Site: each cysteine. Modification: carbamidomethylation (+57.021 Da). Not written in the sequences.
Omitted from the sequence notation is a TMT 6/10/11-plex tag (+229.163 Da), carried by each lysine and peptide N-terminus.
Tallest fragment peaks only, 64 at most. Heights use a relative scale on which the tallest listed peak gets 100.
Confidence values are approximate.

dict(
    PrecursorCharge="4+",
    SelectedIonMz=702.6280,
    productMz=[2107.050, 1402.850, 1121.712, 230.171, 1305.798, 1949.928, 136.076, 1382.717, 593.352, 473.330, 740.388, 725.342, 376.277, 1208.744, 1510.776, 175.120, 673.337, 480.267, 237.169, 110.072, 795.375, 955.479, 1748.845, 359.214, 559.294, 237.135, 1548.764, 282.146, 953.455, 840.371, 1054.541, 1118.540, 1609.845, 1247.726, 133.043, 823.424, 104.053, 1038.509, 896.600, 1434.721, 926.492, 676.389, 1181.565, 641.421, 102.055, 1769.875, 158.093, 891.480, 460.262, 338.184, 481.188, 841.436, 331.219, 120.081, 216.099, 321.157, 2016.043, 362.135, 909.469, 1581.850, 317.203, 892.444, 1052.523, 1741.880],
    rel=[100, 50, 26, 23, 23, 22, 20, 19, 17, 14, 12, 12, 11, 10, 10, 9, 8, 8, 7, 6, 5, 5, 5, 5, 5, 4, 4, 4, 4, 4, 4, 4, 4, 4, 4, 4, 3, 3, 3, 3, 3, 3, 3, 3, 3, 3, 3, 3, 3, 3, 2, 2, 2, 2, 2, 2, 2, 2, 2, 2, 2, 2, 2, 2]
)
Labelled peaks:
y8+ 1402.850
y5+ 1121.712
cleaved tag 230.171
y7+ 1305.798
imm Y 136.076
b3+ 593.352
b4+ 740.388
y1+ 376.277
y6+ 1208.744
b2+ 480.267
b6+ 955.479
internal PPS 282.146
b7-CH4SO+ 1054.541
b7+ 1118.540
b5-H2O+ 823.424
imm M 104.053
y3+ 896.600
b4-CH4SO+ 676.389
imm E 102.055
b6-CH4SO+ 891.480
b5+ 841.436
b1+ 317.203
ID: SYLM(ox)TNYESAPPSPQYKK - 99%
Monoisotopic mass: 2806.4820 Da; Precursor error: +0.3 ppm; Cleavages seen: 13 of 17; Protein match: Gamma-glutamylcyclotransferase (GGCT, O75223); Organism: Homo sapiens; Precursor neutral mass: 2806.483 Da

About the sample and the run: Sample: Homo sapiens. Proteins were cut into peptides with trypsin. Which instrument? Q Exactive HF-X. Peaks come from MaxQuant's processed lists, in which most multiply charged fragments are given as 1+.